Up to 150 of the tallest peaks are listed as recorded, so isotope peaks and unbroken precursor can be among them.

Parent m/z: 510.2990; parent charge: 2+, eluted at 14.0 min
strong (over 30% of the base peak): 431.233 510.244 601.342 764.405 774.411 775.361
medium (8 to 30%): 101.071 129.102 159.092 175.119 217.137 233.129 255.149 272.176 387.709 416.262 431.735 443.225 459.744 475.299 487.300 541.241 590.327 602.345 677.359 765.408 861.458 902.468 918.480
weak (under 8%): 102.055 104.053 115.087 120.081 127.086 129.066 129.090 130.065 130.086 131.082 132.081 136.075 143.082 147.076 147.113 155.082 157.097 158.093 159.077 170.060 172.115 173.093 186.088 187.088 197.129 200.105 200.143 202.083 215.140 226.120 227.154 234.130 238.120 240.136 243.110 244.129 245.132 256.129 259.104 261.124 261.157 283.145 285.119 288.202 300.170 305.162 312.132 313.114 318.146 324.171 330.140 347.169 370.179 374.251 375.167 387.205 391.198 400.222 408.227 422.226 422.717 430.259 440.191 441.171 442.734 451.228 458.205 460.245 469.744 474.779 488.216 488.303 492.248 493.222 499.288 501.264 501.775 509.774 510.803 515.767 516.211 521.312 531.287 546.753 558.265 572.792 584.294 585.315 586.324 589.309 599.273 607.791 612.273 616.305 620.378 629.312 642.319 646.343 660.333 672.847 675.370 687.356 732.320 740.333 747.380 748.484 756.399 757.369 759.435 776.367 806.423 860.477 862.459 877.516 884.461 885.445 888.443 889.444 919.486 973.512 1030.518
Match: AAEKVIFNK
Confidence: highly likely
Molecular formula: C47H78N12O13
Theoretical neutral mass: 1018.5811 Da
Mass error: +2.3 ppm
Order not fixed by the main ion series: none
Annotation:
y1-H2O 129.102
y5 620.378
a2 115.087
y3 408.227
y8^2 474.779
y1 147.113
y4 521.312
b5 499.288
b2 143.082
y7 877.516
y6 748.484
y3-NH3 391.198
imm(F) 120.081
y2 261.157
b7 759.435
y1-NH3 130.086
y7-NH3 860.477
y7-H2O^2 430.259
imm(E) 102.055
a3 244.129
b4 400.222
Apparently also in the isolation window: WLSNGAQPSDTAKR (3+), giving y1 175.119, b2 300.170, y3 374.251, b3 387.205, y4 475.299, b5 558.265, y5 590.327, y6 677.359, b7 757.369, y7 774.411, y8 902.468, y9 973.512

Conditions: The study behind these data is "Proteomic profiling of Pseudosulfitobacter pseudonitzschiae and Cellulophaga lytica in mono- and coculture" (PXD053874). The study covers Cellulophaga lytica and Pseudosulfitobacter pseudonitzschiae. Sample conditions: material: cells from agar colonies; medium: RMAR agar (1.2% agar). The sample was digested using trypsin. Instrument: Orbitrap Exploris 480; fragmentation: HCD.